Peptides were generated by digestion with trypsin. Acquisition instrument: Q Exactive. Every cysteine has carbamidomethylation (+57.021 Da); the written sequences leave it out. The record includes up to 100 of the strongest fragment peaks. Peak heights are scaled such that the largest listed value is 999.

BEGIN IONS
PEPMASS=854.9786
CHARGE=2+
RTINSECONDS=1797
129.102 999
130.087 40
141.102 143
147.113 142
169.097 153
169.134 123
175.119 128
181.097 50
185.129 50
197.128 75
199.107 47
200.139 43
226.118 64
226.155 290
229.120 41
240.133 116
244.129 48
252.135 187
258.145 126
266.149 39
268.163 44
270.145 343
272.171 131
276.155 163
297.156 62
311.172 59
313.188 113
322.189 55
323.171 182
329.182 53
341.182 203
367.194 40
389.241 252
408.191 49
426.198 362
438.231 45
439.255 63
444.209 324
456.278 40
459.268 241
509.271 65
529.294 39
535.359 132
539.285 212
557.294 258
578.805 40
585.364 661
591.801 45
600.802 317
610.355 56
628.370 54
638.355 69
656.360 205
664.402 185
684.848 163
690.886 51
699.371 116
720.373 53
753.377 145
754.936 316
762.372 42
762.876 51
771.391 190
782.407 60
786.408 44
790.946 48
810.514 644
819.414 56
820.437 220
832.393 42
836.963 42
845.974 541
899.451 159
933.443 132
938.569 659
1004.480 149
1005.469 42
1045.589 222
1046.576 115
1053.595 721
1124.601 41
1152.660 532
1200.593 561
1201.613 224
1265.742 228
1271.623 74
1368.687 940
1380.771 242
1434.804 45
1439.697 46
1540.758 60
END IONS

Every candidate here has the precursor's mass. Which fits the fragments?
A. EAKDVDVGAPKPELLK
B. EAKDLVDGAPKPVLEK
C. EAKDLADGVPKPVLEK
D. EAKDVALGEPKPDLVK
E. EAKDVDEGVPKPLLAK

The peptide is EAKDLVDGAPKPVLEK (B).

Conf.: 0.99
Peak identities:
129.102 → y1-18
130.087 → y1-17
141.102 → internal AP-28
147.113 → y1
169.097 → internal AP
169.134 → internal PV-28
197.128 → internal PV
200.139 → internal AK
226.118 → internal GAP
226.155 → internal PK
229.120 → internal DL
244.129 → internal KD
258.145 → y2-18
276.155 → y2
311.172 → b3-18
329.182 → b3
389.241 → y3
426.198 → b4-18
439.255 → internal PVLE
444.209 → b4
535.359 → internal PKPVL
539.285 → b5-18
557.294 → b5
585.364 → y5
628.370 → a6
638.355 → b6-18
656.360 → b6
664.402 → internal PKPVLE
690.886 → y13^2
753.377 → b7-18
754.936 → y14^2
771.391 → b7
810.514 → y7
845.974 → precursor-18^2
899.451 → b9
938.569 → y9
1053.595 → y10
1124.601 → b11
1152.660 → y11
1265.742 → y12
1380.771 → y13